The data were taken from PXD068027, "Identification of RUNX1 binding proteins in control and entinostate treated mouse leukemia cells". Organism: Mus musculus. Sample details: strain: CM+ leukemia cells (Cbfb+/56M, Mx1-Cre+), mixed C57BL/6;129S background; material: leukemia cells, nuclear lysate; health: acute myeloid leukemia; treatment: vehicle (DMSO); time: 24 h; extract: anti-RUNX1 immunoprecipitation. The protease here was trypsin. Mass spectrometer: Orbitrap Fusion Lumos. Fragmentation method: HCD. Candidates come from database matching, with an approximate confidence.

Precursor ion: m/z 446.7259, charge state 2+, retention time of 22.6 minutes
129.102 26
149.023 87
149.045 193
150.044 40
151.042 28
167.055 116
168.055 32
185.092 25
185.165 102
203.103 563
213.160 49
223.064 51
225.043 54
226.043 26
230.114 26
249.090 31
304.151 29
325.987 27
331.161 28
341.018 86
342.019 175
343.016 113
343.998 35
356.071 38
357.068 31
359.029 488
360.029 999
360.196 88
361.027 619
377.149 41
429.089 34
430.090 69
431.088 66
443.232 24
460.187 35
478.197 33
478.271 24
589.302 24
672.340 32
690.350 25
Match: IVM(ox)TQTPS
P(correct): 50%
Close rivals: LVM(ox)TQTPS 50%
Precursor neutral mass: 891.437 Da
Ion assignments for the leading candidate: 185.092 (y2-18) | 185.165 (a2) | 203.103 (y2) | 213.160 (b2) | 304.151 (y3) | 331.161 (int TQT) | 360.196 (b3) | 377.149 (int M(ox)TQ) | 443.232 (b4-18) | 478.197 (int M(ox)TQT) | 589.302 (b5) | 672.340 (b6-18) | 690.350 (b6)